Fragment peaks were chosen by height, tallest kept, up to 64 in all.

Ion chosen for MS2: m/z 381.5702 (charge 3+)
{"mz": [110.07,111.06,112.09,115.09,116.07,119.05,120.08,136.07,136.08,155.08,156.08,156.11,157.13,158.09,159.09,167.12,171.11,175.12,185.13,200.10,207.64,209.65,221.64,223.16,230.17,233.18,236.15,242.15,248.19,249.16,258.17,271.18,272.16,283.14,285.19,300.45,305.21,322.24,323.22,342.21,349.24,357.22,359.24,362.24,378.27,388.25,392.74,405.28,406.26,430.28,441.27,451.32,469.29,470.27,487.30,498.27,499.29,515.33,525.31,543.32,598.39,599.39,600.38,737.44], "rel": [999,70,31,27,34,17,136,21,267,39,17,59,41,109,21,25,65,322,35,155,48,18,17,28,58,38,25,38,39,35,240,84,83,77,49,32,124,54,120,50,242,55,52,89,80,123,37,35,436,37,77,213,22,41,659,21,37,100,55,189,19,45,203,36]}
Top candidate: (tmtpro)-THIGAALR
Assignment confidence: secure, 99%
Mods: a TMTpro tag on the N-terminus; Elemental formula: C44[13C]7H88N14[15N]2O13; Monoisotopic mass: 1141.6892 Da; Mass error: -0.4 ppm; Intensity explained: 62%; Backbone bonds with an ion: 6 of 7; From protein: Collagen alpha-6(VI) chain (COL6A6, A6NMZ7); Residues: 1077-1084; Termini: one end was not made by the enzyme
Labelled peaks: [(110.07, "imm(H)"), (112.09, "imm(R-NH3)"), (157.13, "int. AL-CO"), (158.09, "y1-NH3+"), (171.11, "int. IG"), (175.12, "y1+"), (185.13, "int. AL"), (200.10, "int. GAA"), (242.15, "int. IGA"), (271.18, "y2-NH3+"), (272.16, "b2++"), (305.21, "intact tag"), (342.21, "y3-NH3+"), (357.22, "b4++"), (359.24, "y3+"), (378.27, "a1+"), (392.74, "b5++"), (406.26, "b1+"), (430.28, "y4+"), (470.27, "y5-NH3+"), (487.30, "y5+"), (515.33, "a2+"), (525.31, "b2-H2O+"), (543.32, "b2+"), (600.38, "y6+"), (737.44, "y7+")]

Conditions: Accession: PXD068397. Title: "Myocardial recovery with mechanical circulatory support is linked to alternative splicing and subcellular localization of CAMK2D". Origin (species): Homo sapiens. Digestion was done with trypsin. The instrument used was Q Exactive HF-X. Multiply charged fragments may be listed at their singly charged m/z, since the data were charge-deconvoluted.